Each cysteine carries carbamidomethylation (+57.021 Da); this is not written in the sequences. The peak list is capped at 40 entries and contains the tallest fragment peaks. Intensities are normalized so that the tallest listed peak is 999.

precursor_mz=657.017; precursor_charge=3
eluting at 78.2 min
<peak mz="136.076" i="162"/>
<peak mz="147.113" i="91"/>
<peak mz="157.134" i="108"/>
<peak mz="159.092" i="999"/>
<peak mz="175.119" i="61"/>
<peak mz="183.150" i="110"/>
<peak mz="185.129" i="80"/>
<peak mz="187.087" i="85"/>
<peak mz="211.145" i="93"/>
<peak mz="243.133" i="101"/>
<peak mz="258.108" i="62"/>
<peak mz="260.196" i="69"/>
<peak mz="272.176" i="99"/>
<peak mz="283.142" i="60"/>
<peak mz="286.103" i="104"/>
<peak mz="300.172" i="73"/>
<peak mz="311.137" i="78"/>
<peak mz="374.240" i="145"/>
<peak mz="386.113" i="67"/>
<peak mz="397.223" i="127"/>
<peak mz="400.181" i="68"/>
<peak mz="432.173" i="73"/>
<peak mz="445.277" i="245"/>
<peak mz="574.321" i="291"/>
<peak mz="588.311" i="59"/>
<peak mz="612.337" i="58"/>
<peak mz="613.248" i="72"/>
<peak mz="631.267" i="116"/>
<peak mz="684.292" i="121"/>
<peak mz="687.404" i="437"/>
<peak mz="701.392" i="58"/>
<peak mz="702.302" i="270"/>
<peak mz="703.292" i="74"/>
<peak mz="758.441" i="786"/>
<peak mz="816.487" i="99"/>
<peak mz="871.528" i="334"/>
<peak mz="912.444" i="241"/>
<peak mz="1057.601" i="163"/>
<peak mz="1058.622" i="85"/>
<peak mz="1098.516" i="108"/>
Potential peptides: {"SSEQGAAAPLWLALEANLK": 0.99}
Molecular formula: C88H141N23O28
Explained intensity: 83%
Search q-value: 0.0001
Protein match: carbonyl reductase (NADPH) (PSYICH_LOCUS2274, A0A9P0G7H6)
Measured neutral mass: 1968.029 Da
Interpreted peaks:
y1 147.113
int LA-CO 157.134
imm(W) 159.092
int PL-CO 183.150
int LA 185.129
int PL 211.145
int LE 243.133
int EQ 258.108
y2 260.196
int LW-CO 272.176
b3-H2O 286.103
int LW 300.172
y3 374.240
int PLW 397.223
b4 432.173
y4 445.277
y5 574.321
b7 631.267
b8-H2O 684.292
y6 687.404
b8 702.302
y7 758.441
y8 871.528
b10 912.444
y9 1057.601
b11 1098.516

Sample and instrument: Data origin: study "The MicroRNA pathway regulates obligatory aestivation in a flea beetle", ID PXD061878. organism=Psylliodes chrysocephalus. The protein sample was treated with trypsin for digestion. Measured on Q Exactive (HCD).